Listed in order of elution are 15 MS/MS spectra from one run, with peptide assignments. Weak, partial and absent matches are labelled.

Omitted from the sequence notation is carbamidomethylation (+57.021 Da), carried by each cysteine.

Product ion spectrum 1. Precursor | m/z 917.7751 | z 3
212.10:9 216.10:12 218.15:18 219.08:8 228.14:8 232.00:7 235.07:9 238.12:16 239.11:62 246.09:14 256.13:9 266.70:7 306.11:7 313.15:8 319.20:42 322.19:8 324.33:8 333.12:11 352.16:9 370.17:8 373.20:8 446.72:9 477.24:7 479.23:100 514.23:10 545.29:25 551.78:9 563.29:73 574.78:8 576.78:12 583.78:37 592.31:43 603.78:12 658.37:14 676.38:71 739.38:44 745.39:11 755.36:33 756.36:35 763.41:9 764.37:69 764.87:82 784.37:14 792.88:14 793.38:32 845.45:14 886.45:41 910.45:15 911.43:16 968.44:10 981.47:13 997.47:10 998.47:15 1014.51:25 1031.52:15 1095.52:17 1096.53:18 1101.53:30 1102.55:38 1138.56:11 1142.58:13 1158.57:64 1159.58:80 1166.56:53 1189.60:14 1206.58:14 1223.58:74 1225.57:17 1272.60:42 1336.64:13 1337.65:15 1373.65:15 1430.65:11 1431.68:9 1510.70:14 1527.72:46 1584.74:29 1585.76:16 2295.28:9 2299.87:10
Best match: HTGPGILSM[+15.9949]ANAGPGTNGSQFFLCTAK as its M+1 isotope
Confidence: high, 99%
Fragment matches: 212.10 int. GPG, 216.10 int. TN, 218.15 y2, 219.08 int. M[+15.9949]A, 238.12 int. TGP-H2O, 239.11 b2, 256.13 int. TGP, 306.11 int. SM[+15.9949]A, 313.15 int. TGPG, 319.20 y3, 333.12 int. M[+15.9949]AN, 370.17 int. PGTN, 373.20 b8-H2O++, 446.72 b9-H2O++, 479.23 y4, 514.23 int. PGTNGS, 545.29 b6-H2O, 563.29 b6, 574.78 b12-H2O++, 583.78 b12++, 592.31 y5, 603.78 b13-NH3++, 658.37 b7-H2O, 676.38 b7, 739.38 y6, 745.39 b8-H2O, 755.36 y14-H2O++, 763.41 b8, 764.37 y14++, 764.87 y14++ isotope, 784.37 y15-NH3++, 792.88 y15++, 793.38 y15++ isotope, 886.45 y7, 910.45 b9, 911.43 parent-H2O+++, 981.47 b10, 997.47 y8-NH3, 998.47 y8-NH3 isotope, 1014.51 y8, 1095.52 b11, 1096.53 b11 isotope, 1101.53 y9, 1138.56 a12, 1158.57 y10, 1159.58 y10 isotope, 1166.56 b12, 1223.58 b13, 1272.60 y11, 1373.65 y12, 1510.70 y14-NH3, 1527.72 y14, 1584.74 y15, 1585.76 b18-CH4SO

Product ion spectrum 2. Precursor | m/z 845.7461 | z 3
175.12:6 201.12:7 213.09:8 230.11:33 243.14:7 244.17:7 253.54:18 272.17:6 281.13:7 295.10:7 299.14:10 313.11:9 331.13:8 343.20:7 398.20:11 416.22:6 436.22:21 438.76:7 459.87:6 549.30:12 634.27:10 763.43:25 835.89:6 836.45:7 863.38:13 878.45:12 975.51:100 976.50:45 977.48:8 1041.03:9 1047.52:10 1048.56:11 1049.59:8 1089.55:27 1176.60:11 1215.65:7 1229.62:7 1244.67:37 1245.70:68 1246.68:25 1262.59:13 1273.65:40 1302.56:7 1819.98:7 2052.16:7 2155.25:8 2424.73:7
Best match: GHN[-17.0265]GWVTQIATNPSNPDTILSSSR
Confidence: medium, 65%
Fragment matches: 175.12 y1, 201.12 int. VT, 213.09 int. PD, 230.11 int. TQ, 281.13 int. NPS-H2O, 299.14 int. NPS, 343.20 int. TQI, 436.22 y4, 549.30 y5, 634.27 b6, 763.43 y7, 863.38 b8, 878.45 y8, 975.51 y9, 1047.52 b10, 1089.55 y10, 1176.60 y11, 1262.59 b12, 1273.65 y12

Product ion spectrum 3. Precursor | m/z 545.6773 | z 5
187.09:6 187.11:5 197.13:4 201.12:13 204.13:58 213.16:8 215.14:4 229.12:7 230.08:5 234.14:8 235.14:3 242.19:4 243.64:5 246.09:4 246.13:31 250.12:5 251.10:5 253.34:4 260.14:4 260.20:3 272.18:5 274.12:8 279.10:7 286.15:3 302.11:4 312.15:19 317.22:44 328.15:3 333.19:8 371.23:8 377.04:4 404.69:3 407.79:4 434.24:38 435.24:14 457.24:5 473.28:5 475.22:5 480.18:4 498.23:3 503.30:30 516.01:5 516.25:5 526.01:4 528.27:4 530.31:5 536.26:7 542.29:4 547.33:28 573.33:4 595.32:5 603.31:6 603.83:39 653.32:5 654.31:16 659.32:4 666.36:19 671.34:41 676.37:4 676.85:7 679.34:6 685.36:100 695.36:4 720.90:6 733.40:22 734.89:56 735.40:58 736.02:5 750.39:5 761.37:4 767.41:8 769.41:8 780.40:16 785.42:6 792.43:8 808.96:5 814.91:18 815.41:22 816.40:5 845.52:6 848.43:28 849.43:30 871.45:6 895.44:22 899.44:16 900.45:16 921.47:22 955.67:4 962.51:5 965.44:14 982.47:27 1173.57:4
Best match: KKDTFFKPVDYVCISDNYWLGK as its M+1 isotope
Confidence: high, 99%
Fragment matches: 187.11 y2-NH3, 197.13 int. PV, 201.12 int. IS, 204.13 y2, 230.08 int. DN, 243.64 y4-NH3++, 251.10 int. DY-CO, 279.10 int. DY, 312.15 int. PVD, 317.22 y3, 457.24 b11+++, 473.28 b4, 475.22 int. PVDY, 503.30 y4, 536.26 int. YVCI, 595.32 b10-NH3++, 603.31 b5-NH3, 603.83 b10++, 666.36 y5, 676.85 b11-NH3++, 685.36 b11++, 734.89 b12++, 735.40 b12++ isotope, 750.39 b6-NH3, 767.41 b6, 780.40 y6, 814.91 b13++, 815.41 b13++ isotope, 871.45 b14++, 965.44 y8-NH3, 982.47 y8

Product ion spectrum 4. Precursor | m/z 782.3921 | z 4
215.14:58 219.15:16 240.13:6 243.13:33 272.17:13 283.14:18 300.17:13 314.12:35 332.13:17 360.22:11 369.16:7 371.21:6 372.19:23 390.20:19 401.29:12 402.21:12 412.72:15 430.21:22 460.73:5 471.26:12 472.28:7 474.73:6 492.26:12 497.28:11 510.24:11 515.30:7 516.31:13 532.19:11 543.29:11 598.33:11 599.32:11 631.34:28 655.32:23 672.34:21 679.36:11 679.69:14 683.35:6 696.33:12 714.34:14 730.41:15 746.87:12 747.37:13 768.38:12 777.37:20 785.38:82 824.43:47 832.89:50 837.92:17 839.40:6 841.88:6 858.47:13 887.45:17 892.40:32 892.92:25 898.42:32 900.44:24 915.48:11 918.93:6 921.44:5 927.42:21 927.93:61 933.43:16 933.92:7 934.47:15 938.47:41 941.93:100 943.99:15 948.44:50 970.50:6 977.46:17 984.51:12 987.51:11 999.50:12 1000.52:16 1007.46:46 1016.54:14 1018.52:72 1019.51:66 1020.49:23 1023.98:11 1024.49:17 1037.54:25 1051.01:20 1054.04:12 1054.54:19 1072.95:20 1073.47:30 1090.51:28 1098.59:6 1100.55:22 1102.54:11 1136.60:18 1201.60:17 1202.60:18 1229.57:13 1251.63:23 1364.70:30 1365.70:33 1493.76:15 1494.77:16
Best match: KQNLDDAYAAPANFLEIDVVNPETHGVGK as its M+1 isotope
Confidence: fairly high, 95%
Fragment matches: 240.13 b2-NH3, 243.13 y7+++, 283.14 int. PAN, 360.22 y4, 371.21 b3, 372.19 int. FLE-H2O, 390.20 int. FLE, 412.72 y8++, 430.21 int. PANF, 460.73 y9-H2O++, 474.73 b8++, 497.28 y5, 510.24 b9++, 543.29 int. PANFL, 598.33 y6, 599.32 b5, 672.34 int. PANFLE, 679.36 y19+++, 696.33 b6-H2O, 714.34 b6, 747.37 y14++, 785.38 b7, 824.43 y8, 921.44 y9-NH3, 934.47 y17++, 938.47 y9, 948.44 b8, 1018.52 y19++, 1019.51 y10-H2O, 1037.54 y10, 1054.04 y20++, 1054.54 y20++ isotope, 1073.47 b10-NH3, 1090.51 b10, 1136.60 y11, 1251.63 y12, 1364.70 y13, 1365.70 y13 isotope, 1493.76 y14, 1494.77 y14 isotope

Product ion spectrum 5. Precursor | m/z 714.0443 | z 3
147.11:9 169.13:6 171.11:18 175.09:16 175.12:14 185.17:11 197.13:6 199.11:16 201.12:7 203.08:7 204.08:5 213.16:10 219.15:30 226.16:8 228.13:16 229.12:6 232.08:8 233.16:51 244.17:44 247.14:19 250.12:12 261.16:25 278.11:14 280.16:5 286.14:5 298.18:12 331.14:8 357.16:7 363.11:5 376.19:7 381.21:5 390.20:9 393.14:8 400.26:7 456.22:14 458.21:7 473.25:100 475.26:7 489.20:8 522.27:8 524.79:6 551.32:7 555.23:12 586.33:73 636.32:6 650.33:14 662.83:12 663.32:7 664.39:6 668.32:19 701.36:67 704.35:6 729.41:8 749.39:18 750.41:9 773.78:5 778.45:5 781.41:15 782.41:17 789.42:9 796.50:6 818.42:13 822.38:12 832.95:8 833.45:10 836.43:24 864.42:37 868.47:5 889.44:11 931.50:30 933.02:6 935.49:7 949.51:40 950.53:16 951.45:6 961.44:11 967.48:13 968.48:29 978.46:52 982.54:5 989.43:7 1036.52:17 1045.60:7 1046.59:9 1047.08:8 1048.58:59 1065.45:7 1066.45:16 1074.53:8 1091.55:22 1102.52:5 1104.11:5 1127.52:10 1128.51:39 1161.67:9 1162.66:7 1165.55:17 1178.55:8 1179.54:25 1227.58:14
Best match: GIDVHQVSLVINYDLPSNR as its M+1 isotope
Confidence: high, 99%
Fragment matches: 171.11 b2, 175.12 y1, 185.17 int. LV-CO, 201.12 int. SL, 213.16 int. LV, 228.13 int. QV, 229.12 int. ID, 250.12 int. NY-CO, 278.11 int. NY, 280.16 int. LPS-H2O, 286.14 b3, 298.18 int. LPS, 376.19 y3, 456.22 y4-NH3, 473.25 y4, 475.26 b9++, 522.27 b5, 524.79 b10++, 586.33 y5, 650.33 b6, 701.36 y6, 749.39 b7, 818.42 b8-H2O, 836.43 b8, 864.42 y7, 931.50 b9-H2O, 949.51 b9, 961.44 y8-NH3, 978.46 y8, 1048.58 b10, 1074.53 y9-NH3, 1091.55 y9, 1161.67 b11

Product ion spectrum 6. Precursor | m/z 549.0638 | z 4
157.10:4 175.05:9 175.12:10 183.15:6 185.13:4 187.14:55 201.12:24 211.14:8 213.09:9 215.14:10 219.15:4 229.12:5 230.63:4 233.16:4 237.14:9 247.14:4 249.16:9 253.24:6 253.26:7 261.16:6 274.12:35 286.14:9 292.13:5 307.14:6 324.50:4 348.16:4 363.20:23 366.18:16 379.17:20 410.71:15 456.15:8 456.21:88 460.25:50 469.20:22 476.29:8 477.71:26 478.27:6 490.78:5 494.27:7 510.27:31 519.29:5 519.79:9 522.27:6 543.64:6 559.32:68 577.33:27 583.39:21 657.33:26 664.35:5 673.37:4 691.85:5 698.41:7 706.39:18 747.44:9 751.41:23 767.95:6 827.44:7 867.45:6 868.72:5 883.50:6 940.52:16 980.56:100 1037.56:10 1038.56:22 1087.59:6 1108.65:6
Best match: KYIATLGVEVHPLIFFTSR as its M+2 isotope
Confidence: high, 99%
Fragment matches: 175.12 y1, 286.14 int. GVE, 348.16 int. EVH-H2O, 363.20 y3, 366.18 int. EVH, 476.29 b4, 490.78 y8++, 510.27 y4, 559.32 y9++, 577.33 b5, 657.33 y5, 664.35 y11-H2O++, 673.37 y11++, 747.44 b7, 751.41 y13++, 767.95 b14++, 883.50 y7, 980.56 y8

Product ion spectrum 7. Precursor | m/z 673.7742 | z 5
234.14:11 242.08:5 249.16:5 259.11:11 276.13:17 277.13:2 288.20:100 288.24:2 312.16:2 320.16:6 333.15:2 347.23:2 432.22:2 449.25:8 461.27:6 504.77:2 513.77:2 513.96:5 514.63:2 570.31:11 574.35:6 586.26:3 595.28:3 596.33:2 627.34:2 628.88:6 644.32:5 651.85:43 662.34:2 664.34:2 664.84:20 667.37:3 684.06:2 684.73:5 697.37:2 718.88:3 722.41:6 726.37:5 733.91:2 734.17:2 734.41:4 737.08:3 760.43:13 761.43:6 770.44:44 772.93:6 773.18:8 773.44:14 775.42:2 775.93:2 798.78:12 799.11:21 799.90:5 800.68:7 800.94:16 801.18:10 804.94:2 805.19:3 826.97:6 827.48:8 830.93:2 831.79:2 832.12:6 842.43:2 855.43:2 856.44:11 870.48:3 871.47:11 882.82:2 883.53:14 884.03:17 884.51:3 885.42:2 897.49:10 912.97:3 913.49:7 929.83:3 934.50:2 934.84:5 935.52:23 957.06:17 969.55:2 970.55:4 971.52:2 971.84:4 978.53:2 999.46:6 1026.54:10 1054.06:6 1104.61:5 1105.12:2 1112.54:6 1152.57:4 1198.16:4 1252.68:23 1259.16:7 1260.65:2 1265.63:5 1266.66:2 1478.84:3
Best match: FQGVKPDVVGEGTHFLIPWVQRPIIFDIR as its M+1 isotope
Confidence: fairly high, 95%
Fragment matches: 259.11 b2-NH3, 276.13 b2, 288.20 y2, 312.16 int. PDV, 333.15 b3, 432.22 b4, 513.96 y12+++, 570.31 int. WVQR, 628.88 y10++, 667.37 int. PWVQR, 684.06 y16+++, 726.37 b14++, 761.43 y12-H2O++, 770.44 y12++, 798.78 y20+++, 799.11 y20+++ isotope, 799.90 b15++, 826.97 y13++, 831.79 y21+++, 832.12 y21+++ isotope, 856.44 b16++, 871.47 b8, 883.53 y14++, 884.03 y14++ isotope, 912.97 b17++, 935.52 y24+++, 957.06 y15++, 970.55 b9, 1104.61 y18++

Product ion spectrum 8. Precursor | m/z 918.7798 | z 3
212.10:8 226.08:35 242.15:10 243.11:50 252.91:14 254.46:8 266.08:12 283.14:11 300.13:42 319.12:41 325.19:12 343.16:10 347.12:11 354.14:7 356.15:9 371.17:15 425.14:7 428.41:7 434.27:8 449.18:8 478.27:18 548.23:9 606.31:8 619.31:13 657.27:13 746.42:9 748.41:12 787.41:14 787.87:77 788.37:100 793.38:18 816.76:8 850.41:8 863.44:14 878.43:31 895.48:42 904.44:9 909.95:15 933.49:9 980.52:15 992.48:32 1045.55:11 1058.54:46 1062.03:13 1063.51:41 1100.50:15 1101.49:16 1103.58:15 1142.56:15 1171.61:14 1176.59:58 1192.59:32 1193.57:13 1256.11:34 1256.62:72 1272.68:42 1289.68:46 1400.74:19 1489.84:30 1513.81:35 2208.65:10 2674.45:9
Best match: NQGATCYMNSLLQTLYFTCALRK as its M+1 isotope
Confidence: medium, 80%
Next best: NQGATCYMN[+0.9840]SLLQTLYFTCALRK, very low, 10%
The 1 Da shift has two readings: isotope or deamidation.
Fragment matches, taking the likeliest candidate: 226.08 b2-NH3, 243.11 b2, 300.13 b3, 354.14 b4-NH3, 371.17 b4, 425.14 int. TCY, 748.41 y6, 895.48 y7, 1058.54 y8, 1171.61 y9, 1256.11 y21++, 1256.62 y21++ isotope, 1272.68 y10, 1400.74 y11, 1513.81 y12

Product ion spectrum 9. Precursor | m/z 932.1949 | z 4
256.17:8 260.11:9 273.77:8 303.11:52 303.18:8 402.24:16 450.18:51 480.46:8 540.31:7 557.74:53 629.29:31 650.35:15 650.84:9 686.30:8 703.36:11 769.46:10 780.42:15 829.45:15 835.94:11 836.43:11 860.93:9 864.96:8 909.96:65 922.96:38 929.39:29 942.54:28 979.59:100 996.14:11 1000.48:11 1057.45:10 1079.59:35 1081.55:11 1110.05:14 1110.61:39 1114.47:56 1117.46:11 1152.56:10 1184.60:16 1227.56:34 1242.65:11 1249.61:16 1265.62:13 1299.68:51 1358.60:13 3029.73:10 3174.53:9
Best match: RDDEIGAGDQGLMFGYATDETEELMPLTTVLAHK as its M+2 isotope
Confidence: fairly high, 90%
Fragment matches: 557.74 b11++, 629.29 b5, 686.30 b6, 769.46 y7, 929.39 b9, 979.59 y9, 1057.45 b10, 1081.55 y19++, 1110.05 y20++, 1114.47 b11, 1227.56 b12, 1358.60 b13

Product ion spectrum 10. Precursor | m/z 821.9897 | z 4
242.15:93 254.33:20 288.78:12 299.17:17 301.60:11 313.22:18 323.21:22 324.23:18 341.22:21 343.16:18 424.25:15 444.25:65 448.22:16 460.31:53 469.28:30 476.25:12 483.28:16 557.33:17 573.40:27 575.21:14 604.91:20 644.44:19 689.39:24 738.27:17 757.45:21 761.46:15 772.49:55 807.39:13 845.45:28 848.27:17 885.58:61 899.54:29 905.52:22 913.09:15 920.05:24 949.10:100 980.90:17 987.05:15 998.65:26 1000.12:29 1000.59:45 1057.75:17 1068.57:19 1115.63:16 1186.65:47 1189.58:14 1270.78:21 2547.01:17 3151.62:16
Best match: GAIVGALYGSAAAALTPPKPAPTPLILQALTIVK as its M+1 isotope
Confidence: fairly high, 90%
Fragment matches: 242.15 b3, 313.22 a4, 323.21 b4-H2O, 324.23 int. PLI, 341.22 b4, 460.31 y4, 469.28 b6, 573.40 y5, 604.91 y11++, 644.44 y6, 772.49 y7, 885.58 y8, 949.10 y18++, 998.65 y9

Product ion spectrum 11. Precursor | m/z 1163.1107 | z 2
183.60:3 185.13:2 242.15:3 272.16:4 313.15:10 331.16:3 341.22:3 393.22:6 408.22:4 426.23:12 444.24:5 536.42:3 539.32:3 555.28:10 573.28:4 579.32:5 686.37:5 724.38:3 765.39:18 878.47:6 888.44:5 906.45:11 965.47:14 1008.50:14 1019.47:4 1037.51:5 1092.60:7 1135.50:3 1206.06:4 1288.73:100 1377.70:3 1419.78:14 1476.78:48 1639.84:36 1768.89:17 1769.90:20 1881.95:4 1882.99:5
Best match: TAISALEYGMPVTLIGESVFAR
Confidence: high, 99%
Fragment matches: 185.13 int. AI, 272.16 int. AIS, 393.22 y3, 426.23 b5-H2O, 444.24 b5, 539.32 b6-H2O, 579.32 y5, 686.37 b7, 765.39 y7, 878.47 y8, 888.44 b9-H2O, 906.45 b9, 1019.47 b10-H2O, 1037.51 b10, 1092.60 y10, 1288.73 y12, 1419.78 y13, 1476.78 y14, 1639.84 y15, 1768.89 y16, 1769.90 y16 isotope, 1881.95 y17

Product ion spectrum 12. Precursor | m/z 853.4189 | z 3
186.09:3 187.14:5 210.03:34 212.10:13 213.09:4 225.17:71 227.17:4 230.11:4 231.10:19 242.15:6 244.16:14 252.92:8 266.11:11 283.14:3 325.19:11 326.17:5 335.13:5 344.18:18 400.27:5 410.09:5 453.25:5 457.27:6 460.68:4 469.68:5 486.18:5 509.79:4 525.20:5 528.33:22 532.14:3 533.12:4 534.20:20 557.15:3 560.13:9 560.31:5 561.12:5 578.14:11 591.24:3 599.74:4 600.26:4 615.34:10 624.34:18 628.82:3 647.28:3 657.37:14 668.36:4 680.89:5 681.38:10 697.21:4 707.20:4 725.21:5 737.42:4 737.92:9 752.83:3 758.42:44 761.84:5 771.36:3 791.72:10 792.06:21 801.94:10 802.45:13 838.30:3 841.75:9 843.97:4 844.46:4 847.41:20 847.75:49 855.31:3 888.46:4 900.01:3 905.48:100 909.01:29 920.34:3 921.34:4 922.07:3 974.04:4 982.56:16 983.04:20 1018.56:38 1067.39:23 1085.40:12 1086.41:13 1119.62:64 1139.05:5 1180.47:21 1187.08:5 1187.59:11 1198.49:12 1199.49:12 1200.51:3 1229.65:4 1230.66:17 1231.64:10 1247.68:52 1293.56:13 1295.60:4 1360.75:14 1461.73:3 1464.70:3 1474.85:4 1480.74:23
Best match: unassigned

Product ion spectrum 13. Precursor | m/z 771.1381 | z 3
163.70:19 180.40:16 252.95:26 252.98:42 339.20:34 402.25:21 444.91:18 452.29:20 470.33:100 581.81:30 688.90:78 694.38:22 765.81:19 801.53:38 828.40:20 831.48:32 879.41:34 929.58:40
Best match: VFKANTVAPLQIVQAFLPLLK as its M+1 isotope
Confidence: low, 60%
Fragment matches: 339.20 int. PLQ, 452.29 int. PLQI, 470.33 y4, 801.53 y7, 831.48 b8, 929.58 y8

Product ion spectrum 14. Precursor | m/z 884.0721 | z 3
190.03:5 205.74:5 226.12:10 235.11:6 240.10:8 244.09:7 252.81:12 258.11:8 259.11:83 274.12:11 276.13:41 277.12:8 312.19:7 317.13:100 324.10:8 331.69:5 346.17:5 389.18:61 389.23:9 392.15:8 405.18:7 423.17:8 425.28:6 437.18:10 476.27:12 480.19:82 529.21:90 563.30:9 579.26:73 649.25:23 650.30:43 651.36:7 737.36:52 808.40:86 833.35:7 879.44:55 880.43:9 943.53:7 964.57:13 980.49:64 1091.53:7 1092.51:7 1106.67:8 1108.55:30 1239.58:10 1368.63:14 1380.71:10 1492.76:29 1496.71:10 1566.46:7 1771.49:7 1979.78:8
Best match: [+43.0058]-LCYVALDFEQEMQTAASSSSIEK
Confidence: low, 45%
Next best: [+43.0058]-LCYVALDFEQEMQTAASSSSLEK, low, 45%
Mass alone cannot separate the I and L versions.
Fragment matches, taking the likeliest candidate: 240.10 int. EQ-H2O, 258.11 int. EQ, 259.11 int. FE-H2O, 277.12 int. FE, 317.13 b2, 324.10 int. CY, 392.15 int. DFE, 423.17 int. CYV, 476.27 y4, 480.19 b3, 563.30 y5, 579.26 b4, 650.30 b5, 737.36 y7, 808.40 y8, 879.44 y9, 980.49 y10, 1091.53 y11-NH3, 1108.55 y11, 1239.58 y12, 1368.63 y13, 1496.71 y14

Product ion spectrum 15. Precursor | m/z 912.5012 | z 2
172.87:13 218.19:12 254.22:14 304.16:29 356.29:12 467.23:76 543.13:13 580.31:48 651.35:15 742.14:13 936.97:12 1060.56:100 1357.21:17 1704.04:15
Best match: [+43.0058]-LFYLALPPSVFVDATK
Confidence: low, 40%
Fragment matches: 304.16 b2, 467.23 b3, 580.31 b4, 651.35 b5, 1060.56 y10

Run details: Sampled organism(s): Nematostella vectensis. Digestion protease: trypsin. Fragmentation: HCD; instrument: Q Exactive.